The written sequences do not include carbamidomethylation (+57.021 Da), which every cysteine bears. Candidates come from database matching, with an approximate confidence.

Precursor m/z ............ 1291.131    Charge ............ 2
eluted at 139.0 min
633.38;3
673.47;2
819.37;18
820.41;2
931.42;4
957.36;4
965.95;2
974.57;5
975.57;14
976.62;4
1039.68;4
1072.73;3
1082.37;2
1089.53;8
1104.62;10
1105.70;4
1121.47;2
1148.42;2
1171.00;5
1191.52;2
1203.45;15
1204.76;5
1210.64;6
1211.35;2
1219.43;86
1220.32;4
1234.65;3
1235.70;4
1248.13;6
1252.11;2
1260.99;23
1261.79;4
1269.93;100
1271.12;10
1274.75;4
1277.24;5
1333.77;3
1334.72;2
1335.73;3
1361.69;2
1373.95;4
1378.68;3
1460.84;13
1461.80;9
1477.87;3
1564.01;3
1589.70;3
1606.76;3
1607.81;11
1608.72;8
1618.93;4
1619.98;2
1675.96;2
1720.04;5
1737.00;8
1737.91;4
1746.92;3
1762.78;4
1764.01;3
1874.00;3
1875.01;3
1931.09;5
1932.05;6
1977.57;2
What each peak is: 819.37 (y8+); 975.57 (y10+ +GV); 1104.62 (y11+ +E); 1203.45 (y12+ +V); 1373.95 (y14+ +GI); 1460.84 (y15+ +S); 1607.81 (y16+ +F); 1737.00 (y17+ +E); 1874.00 (y18+ +H); 1039.68 (y20++ +FG); 1219.43 (y23++ +PYV); 974.57 (b8+); 1121.47 (b9+ +F); 1378.68 (b12+ +SGI); 1477.87 (b13+ +V); 1606.76 (b14+ +E); 1762.78 (b16+ +GV); 1720.04 (y17-NH3+); 820.41 (y8+ isotope); 976.62 (y10+ isotope); 1105.70 (y11+ isotope); 1461.80 (y15+ isotope); 1608.72 (y16+ isotope); 1737.91 (y17+ isotope); 1875.01 (y18+ isotope)
Match: (carb)-TPYVFGHEFSGIVEGVGENVSSVK (0.85)
Molecular formula: C116H173N29O38; Monoisotopic mass: 2580.2496 Da; Matched intensity: 49%; Bond coverage: 11 of 23; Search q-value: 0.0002; Protein match: L-threonine 3-dehydrogenase (tdh, O31776); Measured neutral mass: 2580.247 Da; Stretches of unproven order: P2-V4, F5-G6, G11-I12, G15-V16, G17-K24

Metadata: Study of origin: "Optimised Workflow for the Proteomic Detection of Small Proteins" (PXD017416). Biological source: Bacillus subtilis subsp. subtilis str. 168. Experimental condition: strain: 168 trp+; material: cells; extract: Lys-C digest; method: LTQ Orbitrap Elite, CID. Spectra were acquired by CID fragmentation. Expect fragment mass errors of up to 0.5 m/z.